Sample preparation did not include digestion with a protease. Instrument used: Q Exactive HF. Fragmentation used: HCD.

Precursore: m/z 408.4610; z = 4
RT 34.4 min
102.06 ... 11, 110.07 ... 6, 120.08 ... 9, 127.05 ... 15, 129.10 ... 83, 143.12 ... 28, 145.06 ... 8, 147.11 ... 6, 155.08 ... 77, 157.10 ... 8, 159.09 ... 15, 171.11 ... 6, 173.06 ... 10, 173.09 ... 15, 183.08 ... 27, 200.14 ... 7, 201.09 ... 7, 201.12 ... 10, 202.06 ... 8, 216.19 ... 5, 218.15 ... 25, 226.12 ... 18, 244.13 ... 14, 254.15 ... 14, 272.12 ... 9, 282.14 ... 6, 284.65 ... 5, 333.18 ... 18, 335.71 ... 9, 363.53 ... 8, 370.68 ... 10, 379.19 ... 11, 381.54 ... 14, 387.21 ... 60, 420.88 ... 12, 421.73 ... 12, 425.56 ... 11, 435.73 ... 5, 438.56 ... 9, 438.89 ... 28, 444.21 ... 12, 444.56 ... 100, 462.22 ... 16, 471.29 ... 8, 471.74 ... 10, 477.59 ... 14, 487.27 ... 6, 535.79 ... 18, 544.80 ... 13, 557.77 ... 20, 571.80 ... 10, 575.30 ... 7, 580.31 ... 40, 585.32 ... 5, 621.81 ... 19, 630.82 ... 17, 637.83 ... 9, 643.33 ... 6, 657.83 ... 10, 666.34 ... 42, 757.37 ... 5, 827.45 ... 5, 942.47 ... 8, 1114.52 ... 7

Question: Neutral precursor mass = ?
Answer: First m/z − 1.00728, then × 4: 1629.815 Da.

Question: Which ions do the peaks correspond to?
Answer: {"y2": 218.15, "y3": 333.18, "y4": 462.22, "y5": 575.30, "y8++": 487.27, "y9++": 580.31, "y9+++": 387.21, "y10++": 637.83, "y10+++": 425.56, "y11++": 666.34, "y11+++": 444.56, "y12+++": 477.59, "b2": 201.09, "b8": 942.47, "b8++": 471.74, "y2-H2O": 200.14, "y2-NH3": 201.12, "y4-H2O": 444.21, "y9-NH3++": 571.80, "y11-NH3++": 657.83, "b2-H2O": 183.08, "b3-H2O": 282.14, "a1": 102.06, "a2": 173.09, "internal-VG-CO": 129.10, "internal-AV-CO": 143.12, "internal-GD-CO": 145.06, "internal-VG": 157.10, "internal-AV": 171.11, "internal-GD": 173.06, "internal-DK": 244.13, "internal-VGD": 272.12, "immonium W": 159.09}

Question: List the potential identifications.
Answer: EAVGDWRKNIEDKA
Estimated confidence: 99%

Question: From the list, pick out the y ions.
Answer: y2, y3, y4, y5, y8, y9, y10, y11 and y12.

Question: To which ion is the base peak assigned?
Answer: The peak at m/z 444.56 belongs to y11+++, i.e. the last 11 residues (GDWRKNIEDKA), charge 3+.